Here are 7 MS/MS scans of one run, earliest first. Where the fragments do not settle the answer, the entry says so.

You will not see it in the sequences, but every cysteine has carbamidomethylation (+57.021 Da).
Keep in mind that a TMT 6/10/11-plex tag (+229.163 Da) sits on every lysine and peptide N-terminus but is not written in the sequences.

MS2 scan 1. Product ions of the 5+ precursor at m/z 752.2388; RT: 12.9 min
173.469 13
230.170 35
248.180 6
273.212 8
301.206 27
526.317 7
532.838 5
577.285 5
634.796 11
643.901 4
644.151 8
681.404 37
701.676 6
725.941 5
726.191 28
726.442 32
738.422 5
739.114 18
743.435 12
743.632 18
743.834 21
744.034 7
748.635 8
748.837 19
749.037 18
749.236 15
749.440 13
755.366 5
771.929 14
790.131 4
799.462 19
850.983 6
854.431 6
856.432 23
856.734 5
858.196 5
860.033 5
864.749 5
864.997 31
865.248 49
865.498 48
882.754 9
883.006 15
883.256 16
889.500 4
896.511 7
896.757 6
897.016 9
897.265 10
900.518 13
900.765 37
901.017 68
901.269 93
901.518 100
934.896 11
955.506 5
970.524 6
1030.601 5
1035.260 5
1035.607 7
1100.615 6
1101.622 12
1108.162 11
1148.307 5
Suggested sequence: APQQSDVTEKPTAQVKPAETTEKK
Estimated confidence: 90%
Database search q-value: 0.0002
From protein: Ribosomal protein bL31m N-terminal domain-containing protein (CTHT_0068300, G0SH12)
What each peak is:
173.469 13 unknown
230.170 35 tag ion
248.180 6 unknown
273.212 8 a1
301.206 27 b1
526.317 7 b3
532.838 5 y5++
577.285 5 unknown
634.796 11 unknown
643.901 4 unknown
644.151 8 unknown
681.404 37 y8++
701.676 6 unknown
725.941 5 unknown
726.191 28 unknown
726.442 32 unknown
738.422 5 unknown
739.114 18 y14+++
743.435 12 unknown
743.632 18 unknown
743.834 21 unknown
744.034 7 unknown
748.635 8 precursor-H2O^5
748.837 19 precursor-NH3^5
749.037 18 precursor-NH3^5 isotope
749.236 15 precursor-NH3^5 2nd isotope
749.440 13 precursor-NH3^5 3rd isotope
755.366 5 unknown
771.929 14 b10++
790.131 4 unknown
799.462 19 b16+++
850.983 6 unknown
854.431 6 unknown
856.432 23 b6
856.734 5 unknown
858.196 5 y15+++
860.033 5 y9++
864.749 5 unknown
864.997 31 unknown
865.248 49 unknown
865.498 48 unknown
882.754 9 unknown
883.006 15 unknown
883.256 16 unknown
889.500 4 unknown
896.511 7 unknown
896.757 6 unknown
897.016 9 unknown
897.265 10 unknown
900.518 13 unknown
900.765 37 unknown
901.017 68 unknown
901.269 93 unknown
901.518 100 unknown
934.896 11 y17+++
955.506 5 b7
970.524 6 b14++
1030.601 5 unknown
1035.260 5 y20+++
1035.607 7 unknown
1100.615 6 unknown
1101.622 12 unknown
1108.162 11 y14++
1148.307 5 unknown

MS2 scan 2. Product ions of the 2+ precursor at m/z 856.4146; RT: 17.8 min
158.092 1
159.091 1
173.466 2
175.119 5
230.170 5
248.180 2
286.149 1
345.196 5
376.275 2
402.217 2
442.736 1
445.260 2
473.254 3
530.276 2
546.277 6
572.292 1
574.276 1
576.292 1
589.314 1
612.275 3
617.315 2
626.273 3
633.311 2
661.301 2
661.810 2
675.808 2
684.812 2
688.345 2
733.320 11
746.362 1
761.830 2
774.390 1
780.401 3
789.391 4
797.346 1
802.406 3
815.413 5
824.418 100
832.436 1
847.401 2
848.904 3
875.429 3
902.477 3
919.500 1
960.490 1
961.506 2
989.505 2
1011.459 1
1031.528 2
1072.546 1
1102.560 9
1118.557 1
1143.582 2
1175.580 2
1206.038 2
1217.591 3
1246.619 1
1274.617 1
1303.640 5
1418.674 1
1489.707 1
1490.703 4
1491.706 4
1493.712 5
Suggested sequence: DGAGSATLSM[Oxidation]AMAGAR
Estimated confidence: 85%
Competing matches: anything else (confidence 15%)
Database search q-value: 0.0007
From protein: Malate dehydrogenase (CTHT_0032190, G0S4Z3)
What each peak is:
158.092 1 y1-NH3
159.091 1 unknown
173.466 2 unknown
175.119 5 y1
230.170 5 tag ion
248.180 2 unknown
286.149 1 y3-NH3
345.196 5 b1
376.275 2 unknown
402.217 2 b2
442.736 1 unknown
445.260 2 a3
473.254 3 b3
530.276 2 b4
546.277 6 unknown
572.292 1 unknown
574.276 1 unknown
576.292 1 y6
589.314 1 unknown
612.275 3 unknown
617.315 2 unknown
626.273 3 unknown
633.311 2 unknown
661.301 2 unknown
661.810 2 unknown
675.808 2 y15-NH3++
684.812 2 unknown
688.345 2 b6
733.320 11 unknown
746.362 1 y8-CH4SO
761.830 2 unknown
774.390 1 unknown
780.401 3 unknown
789.391 4 b7
797.346 1 unknown
802.406 3 unknown
815.413 5 unknown
824.418 100 precursor-CH4SO++
832.436 1 unknown
847.401 2 unknown
848.904 3 unknown
875.429 3 unknown
902.477 3 b8
919.500 1 unknown
960.490 1 y10-CH4SO
961.506 2 unknown
989.505 2 b9
1011.459 1 unknown
1031.528 2 y11-CH4SO
1072.546 1 b10-CH4SO
1102.560 9 unknown
1118.557 1 y12-CH4SO
1143.582 2 b11-CH4SO
1175.580 2 y13-CH4SO
1206.038 2 unknown
1217.591 3 unknown
1246.619 1 y14-CH4SO
1274.617 1 b12-CH4SO
1303.640 5 y15-CH4SO
1418.674 1 unknown
1489.707 1 unknown
1490.703 4 unknown
1491.706 4 unknown
1493.712 5 unknown

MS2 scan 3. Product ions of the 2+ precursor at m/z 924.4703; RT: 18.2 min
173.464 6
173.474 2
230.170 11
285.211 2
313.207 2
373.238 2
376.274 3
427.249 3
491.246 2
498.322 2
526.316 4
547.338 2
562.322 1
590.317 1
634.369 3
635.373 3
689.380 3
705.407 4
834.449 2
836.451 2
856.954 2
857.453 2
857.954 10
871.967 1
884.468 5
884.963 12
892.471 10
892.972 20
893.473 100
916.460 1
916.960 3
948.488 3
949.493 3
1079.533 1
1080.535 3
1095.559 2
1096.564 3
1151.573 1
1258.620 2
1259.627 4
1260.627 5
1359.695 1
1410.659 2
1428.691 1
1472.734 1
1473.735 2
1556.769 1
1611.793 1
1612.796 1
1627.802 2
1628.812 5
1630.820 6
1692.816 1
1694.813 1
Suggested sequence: M[Oxidation]NVYFNEASGNK
Estimated confidence: 90%
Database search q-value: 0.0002
From protein: Tubulin beta chain (CTHT_0041050, G0SA54)
What each peak is:
173.464 6 unknown
173.474 2 unknown
230.170 11 tag ion
285.211 2 unknown
313.207 2 unknown
373.238 2 unknown
376.274 3 y1
427.249 3 b2-CH4SO
491.246 2 b2
498.322 2 unknown
526.316 4 b3-CH4SO
547.338 2 y3
562.322 1 a3
590.317 1 b3
634.369 3 y4
635.373 3 unknown
689.380 3 b4-CH4SO
705.407 4 y5
834.449 2 y6
836.451 2 b5-CH4SO
856.954 2 unknown
857.453 2 unknown
857.954 10 unknown
871.967 1 unknown
884.468 5 unknown
884.963 12 unknown
892.471 10 precursor-CH4SO++
892.972 20 precursor-CH4SO++ isotope
893.473 100 unknown
916.460 1 unknown
916.960 3 unknown
948.488 3 y7
949.493 3 y7 isotope
1079.533 1 b7-CH4SO
1080.535 3 unknown
1095.559 2 y8
1096.564 3 unknown
1151.573 1 unknown
1258.620 2 y9
1259.627 4 unknown
1260.627 5 unknown
1359.695 1 unknown
1410.659 2 unknown
1428.691 1 unknown
1472.734 1 unknown
1473.735 2 unknown
1556.769 1 unknown
1611.793 1 unknown
1612.796 1 unknown
1627.802 2 unknown
1628.812 5 unknown
1630.820 6 unknown
1692.816 1 unknown
1694.813 1 unknown

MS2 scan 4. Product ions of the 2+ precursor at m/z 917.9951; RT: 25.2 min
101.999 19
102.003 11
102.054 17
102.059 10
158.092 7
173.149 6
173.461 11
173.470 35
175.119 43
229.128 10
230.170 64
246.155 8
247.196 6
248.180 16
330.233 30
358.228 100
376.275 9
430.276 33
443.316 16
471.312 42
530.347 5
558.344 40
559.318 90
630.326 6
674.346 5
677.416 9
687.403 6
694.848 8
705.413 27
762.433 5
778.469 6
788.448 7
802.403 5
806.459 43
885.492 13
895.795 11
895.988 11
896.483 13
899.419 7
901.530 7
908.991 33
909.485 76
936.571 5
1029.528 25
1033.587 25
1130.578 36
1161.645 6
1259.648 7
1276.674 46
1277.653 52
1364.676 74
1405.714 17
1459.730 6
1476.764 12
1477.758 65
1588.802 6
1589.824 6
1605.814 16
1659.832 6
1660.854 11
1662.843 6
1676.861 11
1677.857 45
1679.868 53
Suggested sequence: QLSFTLNQDEAIAR
Estimated confidence: 99%
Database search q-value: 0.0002
From protein: Uncharacterized protein (CTHT_0029880, G0S8H3)
What each peak is:
101.999 19 unknown
102.003 11 unknown
102.054 17 immonium E
102.059 10 unknown
158.092 7 y1-NH3
173.149 6 unknown
173.461 11 unknown
173.470 35 unknown
175.119 43 y1
229.128 10 y2-NH3
230.170 64 tag ion
246.155 8 y2
247.196 6 unknown
248.180 16 unknown
330.233 30 a1
358.228 100 b1
376.275 9 unknown
430.276 33 y4
443.316 16 a2
471.312 42 b2
530.347 5 a3
558.344 40 b3
559.318 90 y5
630.326 6 y11-H2O++
674.346 5 y6
677.416 9 a4
687.403 6 b4-H2O
694.848 8 unknown
705.413 27 b4
762.433 5 unknown
778.469 6 a5
788.448 7 b5-H2O
802.403 5 y7
806.459 43 b5
885.492 13 unknown
895.795 11 unknown
895.988 11 unknown
896.483 13 unknown
899.419 7 y8-NH3
901.530 7 b6-H2O
908.991 33 precursor-H2O++
909.485 76 precursor-NH3++
936.571 5 unknown
1029.528 25 y9
1033.587 25 b7
1130.578 36 y10
1161.645 6 b8
1259.648 7 b9-NH3
1276.674 46 b9
1277.653 52 y11
1364.676 74 y12
1405.714 17 b10
1459.730 6 b11-NH3
1476.764 12 unknown
1477.758 65 y13
1588.802 6 unknown
1589.824 6 b12
1605.814 16 unknown
1659.832 6 unknown
1660.854 11 unknown
1662.843 6 unknown
1676.861 11 unknown
1677.857 45 unknown
1679.868 53 unknown

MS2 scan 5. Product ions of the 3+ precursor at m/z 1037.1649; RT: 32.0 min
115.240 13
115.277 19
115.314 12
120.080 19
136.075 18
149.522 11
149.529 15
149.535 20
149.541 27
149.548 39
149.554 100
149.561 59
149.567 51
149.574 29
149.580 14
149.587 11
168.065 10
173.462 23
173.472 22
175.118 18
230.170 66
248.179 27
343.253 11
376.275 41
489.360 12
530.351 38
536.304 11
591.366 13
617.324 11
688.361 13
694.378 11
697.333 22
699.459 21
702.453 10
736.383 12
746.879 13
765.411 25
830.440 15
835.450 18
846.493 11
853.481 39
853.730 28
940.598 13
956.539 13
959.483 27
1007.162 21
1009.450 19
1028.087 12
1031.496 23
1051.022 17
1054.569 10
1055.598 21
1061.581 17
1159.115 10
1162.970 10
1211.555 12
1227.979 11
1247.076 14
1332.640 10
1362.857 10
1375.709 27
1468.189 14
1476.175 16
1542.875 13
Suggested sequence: GCAVAAAELAQMAGADRVEGCLFGNGER
Estimated confidence: 90%
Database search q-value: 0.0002
From protein: 2-isopropylmalate synthase (CTHT_0012270, G0S142)
What each peak is:
115.240 13 unknown
115.277 19 unknown
115.314 12 unknown
120.080 19 immonium F
136.075 18 unknown
149.522 11 unknown
149.529 15 unknown
149.535 20 unknown
149.541 27 unknown
149.548 39 unknown
149.554 100 unknown
149.561 59 unknown
149.567 51 unknown
149.574 29 unknown
149.580 14 unknown
149.587 11 unknown
168.065 10 unknown
173.462 23 unknown
173.472 22 unknown
175.118 18 y1
230.170 66 tag ion
248.179 27 unknown
343.253 11 unknown
376.275 41 unknown
489.360 12 unknown
530.351 38 unknown
536.304 11 unknown
591.366 13 unknown
617.324 11 b4
688.361 13 b5
694.378 11 unknown
697.333 22 y12++
699.459 21 unknown
702.453 10 unknown
736.383 12 unknown
746.879 13 unknown
765.411 25 unknown
830.440 15 b7
835.450 18 unknown
846.493 11 unknown
853.481 39 unknown
853.730 28 unknown
940.598 13 unknown
956.539 13 unknown
959.483 27 b8
1007.162 21 unknown
1009.450 19 y9
1028.087 12 unknown
1031.496 23 precursor-NH3+++
1051.022 17 b19++
1054.569 10 b9-H2O
1055.598 21 unknown
1061.581 17 unknown
1159.115 10 unknown
1162.970 10 unknown
1211.555 12 y23++
1227.979 11 unknown
1247.076 14 y24++
1332.640 10 unknown
1362.857 10 unknown
1375.709 27 unknown
1468.189 14 b27++
1476.175 16 unknown
1542.875 13 unknown

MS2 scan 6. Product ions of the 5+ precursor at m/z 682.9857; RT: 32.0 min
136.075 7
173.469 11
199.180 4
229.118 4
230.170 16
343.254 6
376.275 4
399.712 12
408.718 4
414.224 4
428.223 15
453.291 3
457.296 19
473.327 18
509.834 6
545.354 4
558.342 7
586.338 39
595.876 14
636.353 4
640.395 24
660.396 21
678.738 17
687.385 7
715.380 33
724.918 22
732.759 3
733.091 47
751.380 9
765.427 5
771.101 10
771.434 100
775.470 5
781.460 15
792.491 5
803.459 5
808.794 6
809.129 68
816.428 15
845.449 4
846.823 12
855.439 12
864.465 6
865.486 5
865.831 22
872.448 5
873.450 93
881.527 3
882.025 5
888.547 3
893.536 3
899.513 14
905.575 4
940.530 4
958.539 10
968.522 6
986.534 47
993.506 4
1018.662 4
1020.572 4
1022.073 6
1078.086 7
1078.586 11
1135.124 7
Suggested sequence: LNEETGLIDYDKLEETALLYRPK
Estimated confidence: 99%
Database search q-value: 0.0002
From protein: Serine hydroxymethyltransferase (CTHT_0047070, G0S9T2)
What each peak is:
136.075 7 immonium Y
173.469 11 unknown
199.180 4 unknown
229.118 4 internal ID
230.170 16 tag ion
343.254 6 b1
376.275 4 y1
399.712 12 unknown
408.718 4 unknown
414.224 4 unknown
428.223 15 unknown
453.291 3 y5++
457.296 19 b2
473.327 18 y2
509.834 6 y6++
545.354 4 y7++
558.342 7 a3
586.338 39 b3
595.876 14 y8++
636.353 4 internal YDK
640.395 24 y12+++
660.396 21 y9++
678.738 17 y13+++
687.385 7 a4
715.380 33 b4
724.918 22 y10++
732.759 3 unknown
733.091 47 y14+++
751.380 9 internal DYDK
765.427 5 unknown
771.101 10 unknown
771.434 100 y15+++
775.470 5 y4-NH3
781.460 15 y11++
792.491 5 y4
803.459 5 unknown
808.794 6 unknown
809.129 68 y16+++
816.428 15 b5
845.449 4 unknown
846.823 12 y17+++
855.439 12 b6-H2O
864.465 6 unknown
865.486 5 unknown
865.831 22 y18+++
872.448 5 unknown
873.450 93 b6
881.527 3 unknown
882.025 5 unknown
888.547 3 y5-NH3
893.536 3 unknown
899.513 14 y19+++
905.575 4 y5
940.530 4 unknown
958.539 10 a7
968.522 6 b7-H2O
986.534 47 b7
993.506 4 unknown
1018.662 4 y6
1020.572 4 unknown
1022.073 6 unknown
1078.086 7 unknown
1078.586 11 unknown
1135.124 7 unknown

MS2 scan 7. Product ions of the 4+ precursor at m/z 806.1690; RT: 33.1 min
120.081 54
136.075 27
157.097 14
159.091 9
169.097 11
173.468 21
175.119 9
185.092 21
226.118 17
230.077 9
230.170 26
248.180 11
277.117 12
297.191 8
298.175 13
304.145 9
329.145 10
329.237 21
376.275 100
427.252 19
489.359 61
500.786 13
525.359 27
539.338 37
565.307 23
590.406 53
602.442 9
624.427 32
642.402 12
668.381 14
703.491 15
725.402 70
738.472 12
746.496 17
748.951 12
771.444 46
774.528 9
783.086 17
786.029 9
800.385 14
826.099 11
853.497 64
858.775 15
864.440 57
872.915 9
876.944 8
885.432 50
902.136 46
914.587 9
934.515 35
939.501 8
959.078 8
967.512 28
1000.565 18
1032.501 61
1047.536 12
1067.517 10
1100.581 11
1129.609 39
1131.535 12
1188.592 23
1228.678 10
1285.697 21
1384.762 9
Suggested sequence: GLLEEYPSIFVVSVDNVSSQQM[Oxidation]HEIR
Estimated confidence: 60%
Competing matches: anything else (confidence 40%)
What each peak is:
120.081 54 immonium F
136.075 27 immonium Y
157.097 14 unknown
159.091 9 unknown
169.097 11 unknown
173.468 21 unknown
175.119 9 y1
185.092 21 unknown
226.118 17 unknown
230.077 9 unknown
230.170 26 tag ion
248.180 11 unknown
277.117 12 unknown
297.191 8 unknown
298.175 13 unknown
304.145 9 unknown
329.145 10 unknown
329.237 21 unknown
376.275 100 unknown
427.252 19 unknown
489.359 61 unknown
500.786 13 unknown
525.359 27 unknown
539.338 37 unknown
565.307 23 unknown
590.406 53 unknown
602.442 9 unknown
624.427 32 unknown
642.402 12 b4
668.381 14 unknown
703.491 15 unknown
725.402 70 unknown
738.472 12 unknown
746.496 17 unknown
748.951 12 unknown
771.444 46 b5
774.528 9 unknown
783.086 17 unknown
786.029 9 unknown
800.385 14 unknown
826.099 11 unknown
853.497 64 unknown
858.775 15 unknown
864.440 57 unknown
872.915 9 y15++
876.944 8 unknown
885.432 50 unknown
902.136 46 unknown
914.587 9 unknown
934.515 35 b6
939.501 8 unknown
959.078 8 unknown
967.512 28 unknown
1000.565 18 unknown
1032.501 61 unknown
1047.536 12 unknown
1067.517 10 y9-CH4SO
1100.581 11 b8-H2O
1129.609 39 unknown
1131.535 12 unknown
1188.592 23 unknown
1228.678 10 unknown
1285.697 21 unknown
1384.762 9 unknown
Likely also present: VPVVNDFEVGVFCGEYK, 3+, precursor 806.09. Ions: y1 376.28, b3 525.36, y2 539.34, b4 624.43, y3 668.38, y4 725.40, b5 738.47, b6 853.50, y5 885.43, b7 1000.57, y6 1032.50, b8 1129.61, y8 1188.59, b9 1228.68, b10 1285.70, b11 1384.76

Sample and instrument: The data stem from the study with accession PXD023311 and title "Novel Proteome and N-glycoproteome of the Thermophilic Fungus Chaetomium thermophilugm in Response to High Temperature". In terms of species, the sample is from Thermochaetoides thermophila. The sample: strain: CGMCC 3.17990; material: mycelium; medium: CCM medium; time: 3 days growth; temperature: 30, 50 and 55 °C mixed in one TMT set; fraction: 3. Digestion enzyme: trypsin. The measurements used Q Exactive Plus as the mass spectrometer and HCD for fragmentation.